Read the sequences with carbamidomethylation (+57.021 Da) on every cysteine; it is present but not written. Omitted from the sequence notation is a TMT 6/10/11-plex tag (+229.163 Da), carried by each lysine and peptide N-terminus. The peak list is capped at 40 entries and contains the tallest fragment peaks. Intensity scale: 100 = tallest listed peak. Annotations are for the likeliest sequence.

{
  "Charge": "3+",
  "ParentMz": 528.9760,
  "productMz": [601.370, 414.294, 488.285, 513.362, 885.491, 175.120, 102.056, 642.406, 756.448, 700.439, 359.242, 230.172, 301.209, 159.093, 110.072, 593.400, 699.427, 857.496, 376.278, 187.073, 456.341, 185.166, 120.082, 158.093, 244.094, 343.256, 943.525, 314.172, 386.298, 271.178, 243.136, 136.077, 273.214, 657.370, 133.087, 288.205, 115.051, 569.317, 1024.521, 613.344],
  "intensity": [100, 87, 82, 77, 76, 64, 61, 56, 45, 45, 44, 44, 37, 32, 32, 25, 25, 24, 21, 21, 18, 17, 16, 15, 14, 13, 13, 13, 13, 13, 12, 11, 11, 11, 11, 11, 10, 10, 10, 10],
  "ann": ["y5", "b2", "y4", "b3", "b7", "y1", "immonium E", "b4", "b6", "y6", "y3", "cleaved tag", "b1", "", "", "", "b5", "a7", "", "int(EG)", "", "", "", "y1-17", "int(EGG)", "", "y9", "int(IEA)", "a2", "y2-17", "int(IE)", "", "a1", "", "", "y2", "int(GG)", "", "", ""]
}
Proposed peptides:
1. ALVEGGEVIEALR: 99%
PTMs: only the fixed ones | Elemental formula: C67[13C]4H122N17[15N]O22 | Mass error: -1.5 ppm | Order not shown by the fragments: none

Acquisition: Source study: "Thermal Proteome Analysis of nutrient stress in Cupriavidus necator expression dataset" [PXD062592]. Taxon: Cupriavidus necator H16. Sample details: strain: H16; material: cells. The enzyme used for digestion was trypsin. Instrument | Q Exactive. Fragments with a clear isotope pattern were recalculated as singly charged ions.